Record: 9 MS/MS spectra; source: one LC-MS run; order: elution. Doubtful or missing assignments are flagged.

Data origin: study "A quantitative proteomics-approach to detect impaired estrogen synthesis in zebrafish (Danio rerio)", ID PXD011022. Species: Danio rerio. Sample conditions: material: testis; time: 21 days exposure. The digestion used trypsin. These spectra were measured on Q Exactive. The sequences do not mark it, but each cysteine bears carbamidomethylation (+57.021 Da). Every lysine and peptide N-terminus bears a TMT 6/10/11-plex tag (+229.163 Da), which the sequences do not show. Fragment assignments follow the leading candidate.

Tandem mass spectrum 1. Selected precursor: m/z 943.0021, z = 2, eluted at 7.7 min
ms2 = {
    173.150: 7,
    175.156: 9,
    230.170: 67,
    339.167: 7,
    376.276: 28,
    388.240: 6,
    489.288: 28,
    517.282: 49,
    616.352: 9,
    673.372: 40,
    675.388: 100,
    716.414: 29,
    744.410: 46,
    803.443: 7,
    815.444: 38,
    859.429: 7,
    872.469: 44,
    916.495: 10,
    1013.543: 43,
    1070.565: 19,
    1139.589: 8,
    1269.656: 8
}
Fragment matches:
230.170  intact tag
339.167  int AGPP[+15.9949]
376.276  y1
388.240  b2
489.288  a3
517.282  b3
616.352  b4
673.372  b5
675.388  y4
716.414  a6
744.410  b6
803.443  y6
815.444  b7
872.469  b8
916.495  y7
1013.543  y8
1070.565  y9
1139.589  b11
1269.656  y12
Candidates:
1. TGEVGAAGPP[+15.9949]GAP[+15.9949]GEK (medium)

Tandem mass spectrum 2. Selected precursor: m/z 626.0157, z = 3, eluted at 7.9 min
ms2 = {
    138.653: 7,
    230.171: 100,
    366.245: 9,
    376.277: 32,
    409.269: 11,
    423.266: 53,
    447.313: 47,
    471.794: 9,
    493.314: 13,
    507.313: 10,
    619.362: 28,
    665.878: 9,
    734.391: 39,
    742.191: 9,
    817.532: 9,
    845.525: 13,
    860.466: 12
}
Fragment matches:
230.171  intact tag
366.245  b3^2
376.277  y1
423.266  b4^2
447.313  y2
471.794  b5^2
507.313  b6^2
619.362  y4
734.391  y5
817.532  a4
845.525  b4
Candidates:
1. KGSNPAEN[+0.9840]GDAK (fairly high)

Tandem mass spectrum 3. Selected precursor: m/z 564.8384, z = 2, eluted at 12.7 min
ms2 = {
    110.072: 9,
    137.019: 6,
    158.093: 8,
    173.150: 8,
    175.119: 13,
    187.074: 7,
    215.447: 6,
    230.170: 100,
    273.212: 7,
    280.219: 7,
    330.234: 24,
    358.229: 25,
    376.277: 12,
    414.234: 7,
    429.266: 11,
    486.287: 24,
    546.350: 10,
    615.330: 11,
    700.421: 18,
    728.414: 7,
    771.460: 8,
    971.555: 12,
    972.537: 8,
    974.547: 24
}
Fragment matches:
230.170  intact tag
330.234  a2
358.229  b2
376.277  y1
429.266  b3
486.287  b4
546.350  y3
700.421  y5
771.460  y6
Candidates:
1. GAAGPP[+15.9949]GK (medium)

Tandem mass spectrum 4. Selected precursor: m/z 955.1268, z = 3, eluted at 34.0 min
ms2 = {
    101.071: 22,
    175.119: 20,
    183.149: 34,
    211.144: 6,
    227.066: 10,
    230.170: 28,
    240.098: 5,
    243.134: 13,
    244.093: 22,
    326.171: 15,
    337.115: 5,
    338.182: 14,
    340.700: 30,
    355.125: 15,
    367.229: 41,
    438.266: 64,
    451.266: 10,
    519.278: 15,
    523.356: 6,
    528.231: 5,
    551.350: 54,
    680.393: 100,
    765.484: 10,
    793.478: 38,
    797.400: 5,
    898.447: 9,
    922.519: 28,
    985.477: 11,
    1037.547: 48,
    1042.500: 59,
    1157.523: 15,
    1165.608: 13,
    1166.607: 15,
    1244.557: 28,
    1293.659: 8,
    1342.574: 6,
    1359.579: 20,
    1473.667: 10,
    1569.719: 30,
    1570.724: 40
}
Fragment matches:
101.071  Imm-Q
175.119  y1
183.149  int PL-28
211.144  int PL
230.170  intact tag
243.134  int IE
244.093  int DQ
326.171  int PLD
338.182  y2
340.700  b4^2
367.229  b1
438.266  b2
451.266  y3
519.278  b7^2
523.356  a3
528.231  int PLDSD
551.350  b3
680.393  b4
765.484  a5
793.478  b5
797.400  y6
898.447  y7
922.519  b6
985.477  y8
1037.547  b7
1042.500  y9
1157.523  y10
1165.608  b8
1166.607  b8+i
1244.557  y11
1293.659  b9
1359.579  y12
1569.719  y14
1570.724  y14+i
Candidates:
1. HAIELEDQQPLDSDGSTNTMLYR at M+1 (high)

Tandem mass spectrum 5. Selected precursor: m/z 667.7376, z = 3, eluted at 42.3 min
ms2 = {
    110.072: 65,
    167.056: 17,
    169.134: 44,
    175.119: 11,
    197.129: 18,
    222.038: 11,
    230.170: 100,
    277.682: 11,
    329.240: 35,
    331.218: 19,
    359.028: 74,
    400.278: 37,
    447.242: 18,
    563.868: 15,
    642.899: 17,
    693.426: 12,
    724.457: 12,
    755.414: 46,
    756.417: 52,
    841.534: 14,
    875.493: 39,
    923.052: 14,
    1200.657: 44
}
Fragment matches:
175.119  y1
230.170  intact tag
331.218  b1
563.868  b6^2
642.899  b8^2
693.426  b9^2
875.493  y9
1200.657  y12
Candidates:
1. TIKPLDASTIVASAR (fairly high)

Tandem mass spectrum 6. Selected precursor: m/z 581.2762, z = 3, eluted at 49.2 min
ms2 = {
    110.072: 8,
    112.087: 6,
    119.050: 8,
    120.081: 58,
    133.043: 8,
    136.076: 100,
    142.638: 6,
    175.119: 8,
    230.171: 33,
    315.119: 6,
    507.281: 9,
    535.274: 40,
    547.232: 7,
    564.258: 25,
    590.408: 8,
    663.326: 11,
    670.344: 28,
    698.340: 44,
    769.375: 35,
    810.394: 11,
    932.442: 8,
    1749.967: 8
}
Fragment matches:
112.087  Imm-R-17
120.081  Imm-F
133.043  Imm-C(cam)
136.076  Imm-Y
175.119  y1
230.171  intact tag
507.281  a3
535.274  b3
547.232  y4-17
564.258  y4
663.326  y5
670.344  a4
698.340  b4
769.375  b5
810.394  y6
932.442  b6
Candidates:
1. MSSYAYFVQTCR (fairly high)
2. M[+15.9949]SAYAYFVQTCR (very low)
More than one peptide fits the precursor and some of the fragments.

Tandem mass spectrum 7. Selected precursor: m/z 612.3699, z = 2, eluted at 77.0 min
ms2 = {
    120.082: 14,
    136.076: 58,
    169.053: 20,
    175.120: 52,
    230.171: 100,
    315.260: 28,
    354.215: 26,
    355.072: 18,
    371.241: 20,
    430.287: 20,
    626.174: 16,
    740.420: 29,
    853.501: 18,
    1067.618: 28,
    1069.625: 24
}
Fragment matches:
120.082  Imm-F
136.076  Imm-Y
175.120  y1
230.171  intact tag
315.260  a1
354.215  y3-17
371.241  y3
430.287  b2
740.420  b4
853.501  b5
Candidates:
1. ISFYLPVR (high)

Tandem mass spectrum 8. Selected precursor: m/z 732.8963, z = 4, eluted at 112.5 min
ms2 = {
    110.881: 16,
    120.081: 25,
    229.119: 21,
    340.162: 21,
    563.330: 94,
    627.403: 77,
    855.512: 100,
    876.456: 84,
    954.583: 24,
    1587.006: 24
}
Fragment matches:
120.081  Imm-F
229.119  int ID
340.162  int PNQ
563.330  y5
627.403  b5
855.512  b7
876.456  y8
954.583  b8
Candidates:
1. AIGGVIDVIGNIDPNQFVPSEPPPPR at M+1 (very low)
2. AIGGVIDVIGNIDPN[+0.9840]QFVPSEPPPPR (very low)
3. AIGGVIDVIGN[+0.9840]IDPNQFVPSEPPPPR (very low)
The extra dalton could be deamidation or an isotope peak.

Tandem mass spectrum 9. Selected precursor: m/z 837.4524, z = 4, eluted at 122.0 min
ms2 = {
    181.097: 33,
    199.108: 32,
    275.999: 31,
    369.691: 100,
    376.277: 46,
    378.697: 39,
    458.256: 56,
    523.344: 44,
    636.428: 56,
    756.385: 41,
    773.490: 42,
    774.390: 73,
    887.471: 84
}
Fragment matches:
181.097  int TP-18
199.108  int TP
376.277  y1
458.256  b3
523.344  y2
636.428  y3
756.385  b6-18
773.490  y4
774.390  b6
887.471  b7
Candidates:
1. GGNNTTLITPTEMAPFTEQLLNHLFK at M+1 (fairly high)